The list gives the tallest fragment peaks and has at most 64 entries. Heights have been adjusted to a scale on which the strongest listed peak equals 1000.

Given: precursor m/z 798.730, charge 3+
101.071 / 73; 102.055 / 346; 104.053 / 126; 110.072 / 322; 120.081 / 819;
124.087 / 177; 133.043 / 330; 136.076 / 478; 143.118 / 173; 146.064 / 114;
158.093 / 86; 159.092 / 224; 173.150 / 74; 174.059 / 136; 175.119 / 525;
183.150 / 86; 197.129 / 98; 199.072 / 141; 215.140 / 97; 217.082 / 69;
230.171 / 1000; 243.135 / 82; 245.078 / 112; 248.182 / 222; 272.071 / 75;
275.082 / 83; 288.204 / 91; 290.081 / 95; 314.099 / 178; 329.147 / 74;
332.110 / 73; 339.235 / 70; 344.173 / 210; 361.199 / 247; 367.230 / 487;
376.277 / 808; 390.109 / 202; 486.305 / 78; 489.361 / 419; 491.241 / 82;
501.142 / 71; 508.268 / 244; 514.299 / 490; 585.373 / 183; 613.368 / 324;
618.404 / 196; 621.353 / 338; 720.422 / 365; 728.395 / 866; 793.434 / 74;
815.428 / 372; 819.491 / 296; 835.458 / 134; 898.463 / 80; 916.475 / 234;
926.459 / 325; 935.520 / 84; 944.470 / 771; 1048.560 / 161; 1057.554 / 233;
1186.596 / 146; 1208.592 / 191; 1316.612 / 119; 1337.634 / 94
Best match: [TMT6plex]-HFVDSELEC[Carbamidomethyl]NDVVLFWR
Match probability: 99%
Intensity explained: 75%
Cleavages seen: 15 of 16
Precursor neutral mass: 2393.168 Da
Peak identities: 175.12 [y1] | 361.20 [y2] | 508.27 [y3] | 621.35 [y4] | 720.42 [y5] | 819.49 [y6] | 1048.56 [y8] | 1208.59 [y9] | 1337.63 [y10] | 367.23 [b1] | 514.30 [b2] | 613.37 [b3] | 728.40 [b4] | 815.43 [b5] | 944.47 [b6] | 1057.55 [b7] | 1186.60 [b8] | 158.09 [y1-NH3] | 344.17 [y2-NH3] | 491.24 [y3-NH3] | 926.46 [b6-H2O] | 339.24 [a1] | 486.31 [a2] | 585.37 [a3] | 916.48 [a6] | 199.07 [internal SE-H2O] | 215.14 [internal EL-CO] | 217.08 [internal SE] | 243.14 [internal EL] | 272.07 [internal EC[Carbamidomethyl]-H2O] | 275.08 [internal C[Carbamidomethyl]N] | 290.08 [internal EC[Carbamidomethyl]] | 314.10 [internal DSE-H2O] | 329.15 [internal NDV] | 332.11 [internal DSE] | 390.11 [internal C[Carbamidomethyl]ND] | 102.06 [imm. E] | 110.07 [imm. H] | 120.08 [imm. F] | 133.04 [imm. C(cam)] | 159.09 [imm. W] | 230.17 [cleaved tag]

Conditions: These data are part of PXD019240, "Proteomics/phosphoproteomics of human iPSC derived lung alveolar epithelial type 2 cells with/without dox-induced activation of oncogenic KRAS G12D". Material from Homo sapiens was analysed. Tryptic digestion, TMT 10-plex labelling of eight samples, pooling, basic reversed-phase HPLC into 12 fractions; each fraction analysed directly for proteome and after phosphopeptide enrichment; HCD on Q Exactive HF-X; MaxQuant/Andromeda peak lists. Sample details: strain: iPSC line with NKX2-1 GFP and SFTPC tdTomato reporters; material: iPSC-derived alveolar epithelial type 2 cells; genotype: doxycycline-inducible KRAS G12D in AAVS1; extract: whole proteome; tmt mix: doxycycline vs vehicle. The proteins had been digested by trypsin. The peptides were measured on Q Exactive HF-X. Where isotope peaks gave a fragment's charge, it was converted to its singly charged m/z.